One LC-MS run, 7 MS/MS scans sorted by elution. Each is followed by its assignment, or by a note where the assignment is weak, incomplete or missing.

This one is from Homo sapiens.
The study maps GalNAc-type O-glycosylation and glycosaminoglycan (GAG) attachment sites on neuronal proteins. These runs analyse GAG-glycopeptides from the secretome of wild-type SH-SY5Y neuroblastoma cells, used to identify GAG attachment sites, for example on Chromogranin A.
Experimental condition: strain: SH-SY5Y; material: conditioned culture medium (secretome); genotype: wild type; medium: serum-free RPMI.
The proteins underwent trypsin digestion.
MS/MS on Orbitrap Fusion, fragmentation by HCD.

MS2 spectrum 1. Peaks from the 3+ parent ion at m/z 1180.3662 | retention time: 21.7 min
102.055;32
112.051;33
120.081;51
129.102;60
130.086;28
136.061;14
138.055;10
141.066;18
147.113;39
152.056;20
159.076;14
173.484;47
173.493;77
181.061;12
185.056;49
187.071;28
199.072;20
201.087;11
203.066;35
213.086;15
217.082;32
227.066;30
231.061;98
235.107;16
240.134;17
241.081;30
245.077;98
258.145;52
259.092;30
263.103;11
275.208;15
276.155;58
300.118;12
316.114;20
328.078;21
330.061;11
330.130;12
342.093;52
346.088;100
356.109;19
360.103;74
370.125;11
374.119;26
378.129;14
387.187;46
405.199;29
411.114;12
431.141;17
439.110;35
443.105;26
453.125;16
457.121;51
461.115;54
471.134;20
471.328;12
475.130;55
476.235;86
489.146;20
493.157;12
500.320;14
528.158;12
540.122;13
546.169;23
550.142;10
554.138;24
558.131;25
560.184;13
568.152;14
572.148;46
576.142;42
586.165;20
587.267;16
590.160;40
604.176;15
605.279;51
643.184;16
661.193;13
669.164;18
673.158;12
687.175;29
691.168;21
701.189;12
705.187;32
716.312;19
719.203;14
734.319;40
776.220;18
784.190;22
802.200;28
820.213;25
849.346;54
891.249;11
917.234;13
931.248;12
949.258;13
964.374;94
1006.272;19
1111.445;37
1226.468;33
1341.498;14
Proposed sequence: ADEDDDDDDEEDDDEDDDDDDFDDEEAEEK 0.99
Mods: none; Formula: C133H179N31O83; Source protein: Nucleophosmin (NPM1, P06748); Location: 160-189
Peak labels:
mz,ion
147.113,y1
276.155,y2
405.199,y3
476.235,y4
605.279,y5
734.319,y6
849.346,y7
964.374,y8
1111.445,y9
1226.468,y10
1341.498,y11
187.071,b2
316.114,b3
431.141,b4
546.169,b5
661.193,b6
776.220,b7
891.249,b8
1006.272,b9
129.102,y1-H2O
130.086,y1-NH3
258.145,y2-H2O
387.187,y3-H2O
587.267,y5-H2O
716.312,y6-H2O
528.158,b5-H2O
643.184,b6-H2O
159.076,a2
330.130,internal EEA
342.093,internal DED-H2O
346.088,internal DDD
356.109,internal DEE-H2O
360.103,internal DED
374.119,internal DEE
378.129,internal DDF
461.115,internal DDDD
475.130,internal DEDD
489.146,internal DDEE
493.157,internal DDDF
102.055,imm. E
120.081,imm. F

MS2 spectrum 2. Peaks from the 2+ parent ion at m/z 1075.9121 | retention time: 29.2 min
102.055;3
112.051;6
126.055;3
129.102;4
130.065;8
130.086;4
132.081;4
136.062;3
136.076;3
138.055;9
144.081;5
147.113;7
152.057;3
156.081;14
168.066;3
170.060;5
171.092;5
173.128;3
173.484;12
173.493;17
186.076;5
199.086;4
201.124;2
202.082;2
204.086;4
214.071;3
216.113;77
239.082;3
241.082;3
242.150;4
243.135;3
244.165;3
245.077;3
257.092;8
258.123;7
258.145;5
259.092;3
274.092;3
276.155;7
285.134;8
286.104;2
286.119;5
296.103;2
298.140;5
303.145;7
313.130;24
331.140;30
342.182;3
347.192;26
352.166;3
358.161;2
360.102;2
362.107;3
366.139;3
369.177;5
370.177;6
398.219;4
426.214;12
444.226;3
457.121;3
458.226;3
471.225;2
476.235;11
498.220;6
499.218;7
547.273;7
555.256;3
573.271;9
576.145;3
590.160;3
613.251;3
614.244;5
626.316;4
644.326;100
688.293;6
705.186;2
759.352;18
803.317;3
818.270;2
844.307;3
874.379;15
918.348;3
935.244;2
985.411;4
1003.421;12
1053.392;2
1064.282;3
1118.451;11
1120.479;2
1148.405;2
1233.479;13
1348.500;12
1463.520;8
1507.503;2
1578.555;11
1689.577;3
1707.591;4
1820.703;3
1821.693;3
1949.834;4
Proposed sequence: [+57.0215]-WSLEDDDDDEDDPAEAEK 0.55
Peak labels:
mz,ion
147.113,y1
276.155,y2
347.192,y3
476.235,y4
547.273,y5
644.326,y6
759.352,y7
874.379,y8
1003.421,y9
1118.451,y10
1233.479,y11
1348.500,y12
1463.520,y13
1578.555,y14
1707.591,y15
331.140,b2
444.226,b3
573.271,b4
688.293,b5
803.317,b6
918.348,b7
1148.405,b9
1507.503,b12
129.102,y1-H2O
130.086,y1-NH3
258.145,y2-H2O
458.226,y4-H2O
626.316,y6-H2O
985.411,y9-H2O
1689.577,y15-H2O
313.130,b2-H2O
426.214,b3-H2O
555.256,b4-H2O
216.113,a1
303.145,a2
173.128,internal SL-CO
201.124,internal SL
243.135,internal LE
245.077,internal ED
298.140,internal PAE
358.161,internal LED
360.102,internal EDD
369.177,internal PAEA
498.220,internal PAEAE
102.055,imm. E

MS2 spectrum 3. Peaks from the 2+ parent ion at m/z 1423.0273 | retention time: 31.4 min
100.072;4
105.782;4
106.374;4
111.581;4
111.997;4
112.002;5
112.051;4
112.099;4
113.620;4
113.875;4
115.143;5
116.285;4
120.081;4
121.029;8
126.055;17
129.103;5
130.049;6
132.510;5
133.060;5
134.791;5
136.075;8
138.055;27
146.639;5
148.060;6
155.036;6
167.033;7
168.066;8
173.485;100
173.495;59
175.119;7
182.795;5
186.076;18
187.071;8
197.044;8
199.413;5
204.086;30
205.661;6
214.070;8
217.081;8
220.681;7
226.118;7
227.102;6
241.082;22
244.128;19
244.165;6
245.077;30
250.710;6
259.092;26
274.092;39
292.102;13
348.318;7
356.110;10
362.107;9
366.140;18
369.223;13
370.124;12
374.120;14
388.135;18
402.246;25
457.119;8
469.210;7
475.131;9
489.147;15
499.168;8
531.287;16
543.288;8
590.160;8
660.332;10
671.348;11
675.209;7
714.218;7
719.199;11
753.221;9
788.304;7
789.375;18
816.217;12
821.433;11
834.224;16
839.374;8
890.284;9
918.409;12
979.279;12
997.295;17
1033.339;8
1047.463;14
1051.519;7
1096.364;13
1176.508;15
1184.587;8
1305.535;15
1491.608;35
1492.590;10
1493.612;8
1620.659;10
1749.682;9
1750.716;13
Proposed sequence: DEEDDDDYVEEGEEEEEEEEGGLR 0.99
Mods: none; Formula: C112H161N27O60; Source protein: Acidic leucine-rich nuclear phosphoprotein 32 family member E (ANP32E, Q9BTT0); Location: 228-251
Peak labels:
mz,ion
175.119,y1
402.246,y4
531.287,y5
660.332,y6
789.375,y7
918.409,y8
1047.463,y9
1176.508,y10
1305.535,y11
1491.608,y13
1620.659,y14
1749.682,y15
245.077,b2
374.120,b3
489.147,b4
719.199,b6
834.224,b7
997.295,b8
1096.364,b9
356.110,b3-H2O
816.217,b7-H2O
979.279,b8-H2O
217.081,a2
370.124,internal EEE-H2O
388.135,internal EEE
475.131,internal EDDD
136.075,imm. Y

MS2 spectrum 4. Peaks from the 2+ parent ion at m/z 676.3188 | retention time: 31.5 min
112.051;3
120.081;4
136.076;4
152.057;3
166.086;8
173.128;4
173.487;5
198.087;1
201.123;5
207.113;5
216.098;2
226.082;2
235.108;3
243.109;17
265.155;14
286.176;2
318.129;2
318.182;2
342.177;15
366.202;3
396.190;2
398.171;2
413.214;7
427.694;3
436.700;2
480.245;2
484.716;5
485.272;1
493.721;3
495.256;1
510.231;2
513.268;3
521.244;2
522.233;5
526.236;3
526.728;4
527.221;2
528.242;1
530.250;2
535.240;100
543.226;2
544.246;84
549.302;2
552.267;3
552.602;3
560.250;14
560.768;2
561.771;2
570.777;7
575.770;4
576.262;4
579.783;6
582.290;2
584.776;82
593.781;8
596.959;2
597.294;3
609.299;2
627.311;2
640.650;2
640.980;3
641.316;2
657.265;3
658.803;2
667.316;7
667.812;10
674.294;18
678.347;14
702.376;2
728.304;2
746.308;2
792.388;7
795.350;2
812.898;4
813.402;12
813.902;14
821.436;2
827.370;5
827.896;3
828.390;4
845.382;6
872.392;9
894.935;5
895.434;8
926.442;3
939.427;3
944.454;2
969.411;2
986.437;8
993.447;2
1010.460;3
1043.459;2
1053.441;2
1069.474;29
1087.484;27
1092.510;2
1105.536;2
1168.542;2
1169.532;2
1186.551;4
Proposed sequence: NQVAM[+15.9949]NPTNTVF 0.99
Mods: oxidation on M5; Formula: C57H90N16O20S; Source protein: Heat shock cognate 71 kDa protein (HSPA8, P11142); Location: 57-68
Peak labels:
mz,ion
166.086,y1
265.155,y2
366.202,y3
480.245,y4
678.347,y6
792.388,y7
939.427,y8
1010.460,y9
243.109,b2
342.177,b3
413.214,b4
560.250,b5
674.294,b6
872.392,b8
986.437,b9
1087.484,b10
1186.551,b11
1092.510,y10-NH3
226.082,b2-NH3
396.190,b4-NH3
543.226,b5-NH3
657.265,b6-NH3
969.411,b9-NH3
1069.474,b10-H2O
1168.542,b11-H2O
1169.532,b11-NH3
667.316,prec-H2O 2+
667.812,prec-NH3 2+
513.268,internal PTNTV
120.081,imm. F

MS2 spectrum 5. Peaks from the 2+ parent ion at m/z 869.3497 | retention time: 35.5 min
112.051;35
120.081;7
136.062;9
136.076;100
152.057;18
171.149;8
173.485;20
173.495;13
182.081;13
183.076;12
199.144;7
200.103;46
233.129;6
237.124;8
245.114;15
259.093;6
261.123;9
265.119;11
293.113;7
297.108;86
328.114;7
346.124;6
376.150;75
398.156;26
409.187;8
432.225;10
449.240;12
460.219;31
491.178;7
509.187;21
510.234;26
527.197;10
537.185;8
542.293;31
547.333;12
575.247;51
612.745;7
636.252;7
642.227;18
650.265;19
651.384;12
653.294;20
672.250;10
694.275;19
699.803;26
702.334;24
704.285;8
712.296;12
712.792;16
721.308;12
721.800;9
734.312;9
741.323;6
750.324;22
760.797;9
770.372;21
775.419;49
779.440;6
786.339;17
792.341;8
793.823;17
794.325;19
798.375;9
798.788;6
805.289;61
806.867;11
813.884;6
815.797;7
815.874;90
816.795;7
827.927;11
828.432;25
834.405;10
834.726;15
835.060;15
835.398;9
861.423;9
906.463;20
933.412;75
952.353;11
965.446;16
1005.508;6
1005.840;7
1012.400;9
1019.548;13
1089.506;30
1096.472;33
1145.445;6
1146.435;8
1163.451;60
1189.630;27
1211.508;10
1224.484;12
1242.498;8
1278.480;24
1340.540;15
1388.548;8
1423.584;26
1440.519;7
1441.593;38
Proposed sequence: AQPYDPNFYDETYD 0.99
Mods: none; Formula: C79H100N16O29; Source protein: Heterogeneous nuclear ribonucleoprotein K (HNRNPK, P61978); Location: 222-235
Peak labels:
mz,ion
297.108,y2
398.156,y3
527.197,y4
642.227,y5
805.289,y6
952.353,y7
1163.451,y9
1278.480,y10
200.103,b2
460.219,b4
575.247,b5
786.339,b7
933.412,b8
1096.472,b9
1211.508,b10
1340.540,b11
1441.593,b12
509.187,y4-H2O
1145.445,y9-H2O
1146.435,y9-NH3
183.076,b2-NH3
1423.584,b12-H2O
432.225,a4
233.129,internal PY-CO
237.124,internal TY-CO
261.123,internal PY
265.119,internal TY
328.114,internal DET-H2O
346.124,internal DET
376.150,internal PYD
734.312,internal PYDPNF
120.081,imm. F
136.076,imm. Y

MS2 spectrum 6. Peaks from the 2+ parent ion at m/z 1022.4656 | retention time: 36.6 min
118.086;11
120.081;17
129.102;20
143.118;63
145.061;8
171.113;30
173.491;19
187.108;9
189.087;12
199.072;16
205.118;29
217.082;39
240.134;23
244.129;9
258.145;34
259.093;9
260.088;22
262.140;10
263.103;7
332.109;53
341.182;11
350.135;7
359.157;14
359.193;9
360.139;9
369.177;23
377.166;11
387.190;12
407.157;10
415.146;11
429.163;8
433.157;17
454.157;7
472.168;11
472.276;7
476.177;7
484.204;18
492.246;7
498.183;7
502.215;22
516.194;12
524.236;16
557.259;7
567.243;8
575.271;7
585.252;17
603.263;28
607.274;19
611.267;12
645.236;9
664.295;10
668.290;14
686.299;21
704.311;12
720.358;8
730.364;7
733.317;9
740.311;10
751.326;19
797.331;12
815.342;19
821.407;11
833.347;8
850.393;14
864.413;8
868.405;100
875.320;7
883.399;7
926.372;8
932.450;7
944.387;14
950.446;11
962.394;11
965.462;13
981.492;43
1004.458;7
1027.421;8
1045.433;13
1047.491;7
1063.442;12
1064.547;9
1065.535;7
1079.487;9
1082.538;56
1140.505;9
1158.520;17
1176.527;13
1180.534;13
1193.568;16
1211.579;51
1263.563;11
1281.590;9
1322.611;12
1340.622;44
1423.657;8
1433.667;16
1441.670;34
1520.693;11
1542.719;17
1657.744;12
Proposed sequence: GLSEDTTEETLKESFDGSV 0.99
Mods: none; Formula: C85H134N20O38; Source protein: Nucleolin (NCL, P19338); Location: 578-596
Peak labels:
mz,ion
118.086,y1
205.118,y2
262.140,y3
377.166,y4
524.236,y5
611.267,y6
740.311,y7
868.405,y8
981.492,y9
1082.538,y10
1211.579,y11
1340.622,y12
1441.670,y13
1542.719,y14
1657.744,y15
171.113,b2
258.145,b3
387.190,b4
502.215,b5
603.263,b6
704.311,b7
833.347,b8
962.394,b9
1063.442,b10
1176.527,b11
1433.667,b13
1520.693,b14
187.108,y2-H2O
244.129,y3-H2O
359.157,y4-H2O
850.393,y8-H2O
1193.568,y11-H2O
1322.611,y12-H2O
1423.657,y13-H2O
240.134,b3-H2O
369.177,b4-H2O
484.204,b5-H2O
585.252,b6-H2O
686.299,b7-H2O
815.342,b8-H2O
944.387,b9-H2O
1045.433,b10-H2O
1158.520,b11-H2O
143.118,a2
359.193,a4
575.271,a6
145.061,internal GS
189.087,internal SE-CO
199.072,internal SE-H2O
217.082,internal SE
259.093,internal EE
260.088,internal DGS
263.103,internal FD
332.109,internal SED
350.135,internal SFD
360.139,internal TEE
407.157,internal SFDG
433.157,internal SEDT
472.276,internal ETLK
492.246,internal KESF
120.081,imm. F

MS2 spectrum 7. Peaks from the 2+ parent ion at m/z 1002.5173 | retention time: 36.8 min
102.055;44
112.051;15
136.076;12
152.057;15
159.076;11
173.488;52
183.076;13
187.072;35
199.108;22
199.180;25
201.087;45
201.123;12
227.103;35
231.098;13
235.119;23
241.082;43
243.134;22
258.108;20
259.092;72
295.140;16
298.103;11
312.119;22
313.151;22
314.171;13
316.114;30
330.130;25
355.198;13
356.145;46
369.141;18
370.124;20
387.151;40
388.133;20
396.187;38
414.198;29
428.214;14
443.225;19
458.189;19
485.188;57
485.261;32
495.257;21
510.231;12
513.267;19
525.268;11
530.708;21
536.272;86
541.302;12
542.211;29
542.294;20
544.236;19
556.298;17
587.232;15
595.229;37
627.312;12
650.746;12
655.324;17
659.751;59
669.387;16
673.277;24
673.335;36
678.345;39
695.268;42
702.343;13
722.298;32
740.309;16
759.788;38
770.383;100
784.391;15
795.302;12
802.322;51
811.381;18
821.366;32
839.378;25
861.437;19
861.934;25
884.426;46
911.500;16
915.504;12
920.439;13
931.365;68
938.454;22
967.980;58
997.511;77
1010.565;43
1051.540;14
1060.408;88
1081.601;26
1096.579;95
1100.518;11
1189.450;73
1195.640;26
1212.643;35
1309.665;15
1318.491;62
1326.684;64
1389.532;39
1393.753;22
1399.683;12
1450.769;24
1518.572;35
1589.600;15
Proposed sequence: LIGDAAKNQVAMNPTNTVF 0.85
Mods: none; Formula: C87H142N24O28S; Source protein: Heat shock cognate 71 kDa protein (HSPA8, P11142); Location: 50-68
Peak labels:
mz,ion
678.345,y6
541.302,b6
669.387,b7
911.500,b9
1010.565,b10
1081.601,b11
1212.643,b12
1326.684,b13
1309.665,b13-NH3
861.437,b17-H2O 2+
861.934,b17-NH3 2+
199.180,a2